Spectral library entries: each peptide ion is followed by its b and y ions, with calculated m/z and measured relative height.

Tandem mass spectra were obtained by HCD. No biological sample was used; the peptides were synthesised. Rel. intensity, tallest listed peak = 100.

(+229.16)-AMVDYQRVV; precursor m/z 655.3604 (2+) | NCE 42
118.086 2 y1
217.155 4 y2
301.207 29 b1
373.256 6 y3
432.248 31 b2
501.314 5 y4
531.316 18 b3
547.287 12 b7 2+
596.821 1 b8 2+
646.343 100 b4
664.378 53 y5
779.405 5 y6
809.406 15 b5
878.473 5 y7
937.465 7 b6
1009.514 6 y8

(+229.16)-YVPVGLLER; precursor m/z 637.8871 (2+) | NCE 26
175.119 68 y1
393.234 53 b1
492.302 96 b2
688.423 7 b4
745.445 16 b5
783.472 100 y7
858.529 31 b6
882.541 40 y8
971.613 17 b7
1100.655 54 b8

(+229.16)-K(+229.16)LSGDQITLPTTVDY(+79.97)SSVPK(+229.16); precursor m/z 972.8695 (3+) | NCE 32
350.760 1 b2 2+
376.276 5 y1
473.328 100 y2
480.300 27 b5 2+
544.329 21 b6 2+
572.397 7 y3
600.871 24 b7 2+
651.395 58 b8 2+
659.429 8 y4
707.937 41 b9 2+
746.461 10 y5
751.871 14 y11 2+
756.464 1 b10 2+
806.987 5 b11 2+
808.413 2 y12 2+
857.511 3 b12 2+
907.045 1 b13 2+
959.593 6 b5
964.559 4 b14 2+
989.491 7 y6
1087.651 3 b6
1104.518 13 y7
1200.735 5 b7
1203.586 5 y8
1301.783 10 b8
1304.634 3 y9
1405.681 3 y10
1414.867 16 b9
1502.734 14 y11

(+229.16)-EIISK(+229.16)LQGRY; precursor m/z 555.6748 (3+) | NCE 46
182.081 8 y1
338.182 4 y2
359.213 100 b1
395.204 9 y3
472.297 87 b2
515.339 73 b5 2+
523.262 13 y4
540.822 4 y7 2+
571.881 22 b6 2+
585.381 44 b3
597.364 7 y8 2+
635.910 9 b7 2+
636.346 13 y5
653.906 11 y9 2+
664.421 11 b8 2+
672.413 45 b4
1080.636 11 y7
1193.720 9 y8